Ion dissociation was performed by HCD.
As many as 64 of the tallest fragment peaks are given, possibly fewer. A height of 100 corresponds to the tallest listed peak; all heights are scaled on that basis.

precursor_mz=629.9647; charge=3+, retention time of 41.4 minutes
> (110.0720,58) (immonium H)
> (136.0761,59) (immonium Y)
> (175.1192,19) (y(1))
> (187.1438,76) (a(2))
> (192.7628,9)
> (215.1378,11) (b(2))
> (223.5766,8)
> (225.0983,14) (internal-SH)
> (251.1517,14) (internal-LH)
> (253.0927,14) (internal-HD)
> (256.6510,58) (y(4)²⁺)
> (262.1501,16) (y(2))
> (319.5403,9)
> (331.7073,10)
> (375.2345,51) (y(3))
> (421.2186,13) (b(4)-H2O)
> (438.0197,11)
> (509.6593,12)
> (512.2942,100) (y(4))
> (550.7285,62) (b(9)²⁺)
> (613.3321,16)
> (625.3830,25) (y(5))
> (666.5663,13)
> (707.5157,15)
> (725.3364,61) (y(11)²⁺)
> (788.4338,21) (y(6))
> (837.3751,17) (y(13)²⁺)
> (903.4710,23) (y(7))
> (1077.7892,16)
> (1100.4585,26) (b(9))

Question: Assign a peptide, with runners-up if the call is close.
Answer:
1) TISHHDMYDYLHLSR - 0.99

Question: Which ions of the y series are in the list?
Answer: y1, y2, y3, y4, y5, y6, y7, y11 and y13.

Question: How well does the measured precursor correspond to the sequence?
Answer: Expected m/z 629.9651; deviation -0.6 ppm.

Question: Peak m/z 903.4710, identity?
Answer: Ion: y(7). m/z: 903.4710. Corresponds to the last 7 residues (DYLHLSR), charge 1+.

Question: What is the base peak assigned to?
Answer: Ion y(4) is the peak at m/z 512.2942: the last 4 residues (HLSR), charge 1+.